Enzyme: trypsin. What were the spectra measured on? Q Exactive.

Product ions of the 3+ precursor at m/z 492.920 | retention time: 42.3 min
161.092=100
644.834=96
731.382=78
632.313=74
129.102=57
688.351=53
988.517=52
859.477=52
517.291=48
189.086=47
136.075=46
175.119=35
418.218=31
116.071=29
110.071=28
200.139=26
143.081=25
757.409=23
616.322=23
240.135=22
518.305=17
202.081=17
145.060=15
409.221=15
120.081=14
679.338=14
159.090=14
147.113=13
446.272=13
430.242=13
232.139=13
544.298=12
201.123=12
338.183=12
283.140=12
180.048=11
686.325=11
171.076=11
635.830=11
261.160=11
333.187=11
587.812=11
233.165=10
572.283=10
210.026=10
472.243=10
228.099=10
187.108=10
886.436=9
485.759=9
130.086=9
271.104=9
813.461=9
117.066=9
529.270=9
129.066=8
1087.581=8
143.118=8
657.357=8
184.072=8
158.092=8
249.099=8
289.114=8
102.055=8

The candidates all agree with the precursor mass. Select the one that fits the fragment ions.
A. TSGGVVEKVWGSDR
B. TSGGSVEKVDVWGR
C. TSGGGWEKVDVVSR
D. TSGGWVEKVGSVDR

TSGGSVEKVDVWGR, option B.

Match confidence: firm
Interpreted peaks:
m/z 102.06: Imm-E
m/z 117.07: internal SG-CO
m/z 145.06: internal SG
m/z 158.09: y1-NH3+
m/z 159.09: Imm-W
m/z 161.09: a2+
m/z 171.08: b2-H2O+
m/z 175.12: y1+
m/z 184.07: internal SGG-H2O
m/z 187.11: internal SV
m/z 189.09: b2+
m/z 202.08: internal SGG
m/z 228.10: b3-H2O+
m/z 232.14: y2+
m/z 289.11: internal SGGS
m/z 418.22: y3+
m/z 430.24: y7++
m/z 485.76: y8-H2O++
m/z 517.29: y4+
m/z 544.30: y9++
m/z 587.81: y10++
m/z 616.32: y11++
m/z 632.31: y5+
m/z 635.83: y12-H2O++
m/z 644.83: y12++
m/z 679.34: y13-H2O++
m/z 688.35: y13++
m/z 731.38: y6+
m/z 859.48: y7+
m/z 988.52: y8+
m/z 1087.58: y9+